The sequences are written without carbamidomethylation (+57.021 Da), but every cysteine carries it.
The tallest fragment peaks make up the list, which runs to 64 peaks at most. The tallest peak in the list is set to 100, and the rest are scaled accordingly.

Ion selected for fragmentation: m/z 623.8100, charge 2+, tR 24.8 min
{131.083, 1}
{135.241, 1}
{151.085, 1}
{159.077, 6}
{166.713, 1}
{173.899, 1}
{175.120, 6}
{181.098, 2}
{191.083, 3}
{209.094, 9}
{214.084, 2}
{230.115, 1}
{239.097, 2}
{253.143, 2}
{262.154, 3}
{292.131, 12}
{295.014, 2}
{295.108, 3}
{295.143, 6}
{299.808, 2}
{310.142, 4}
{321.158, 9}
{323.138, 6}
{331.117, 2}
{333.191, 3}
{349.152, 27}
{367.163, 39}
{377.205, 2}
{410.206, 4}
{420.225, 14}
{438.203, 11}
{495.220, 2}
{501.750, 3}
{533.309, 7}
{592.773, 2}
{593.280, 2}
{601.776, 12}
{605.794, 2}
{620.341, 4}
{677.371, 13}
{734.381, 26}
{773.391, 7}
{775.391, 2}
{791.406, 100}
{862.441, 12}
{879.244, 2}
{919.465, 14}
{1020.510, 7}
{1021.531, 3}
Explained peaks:
* 791.406 = y9
* 367.163 = b4-18
* 734.381 = y8
* 420.225 = y4
* 919.465 = y11
* 862.441 = y10
* 438.203 = b5-18
* 209.094 = b2-18
* 1020.510 = y12
* 533.309 = y5
* 773.391 = y9-18
* 175.120 = y1
* 159.077 = int TG
* 620.341 = y6
* 310.142 = b3-18
* 262.154 = y2
* 501.750 = y12-18^2
* 333.191 = y3
* 495.220 = b6-18
* 230.115 = int TGA
* 131.083 = int TG-28
Hits: {"EPTGAGGGSLSASR": 0.99}
Mods: none; Calculated monoisotopic mass: 1245.5949 Da; Precursor mass error: +8.4 ppm; Intensity explained: 68%; Source protein: PDZ domain-containing protein GIPC2 (GIPC2, Q8TF65); Protein positions: 23-36; Neutral mass: 1245.605 Da

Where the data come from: Species sampled: Homo sapiens. Fragmented by HCD.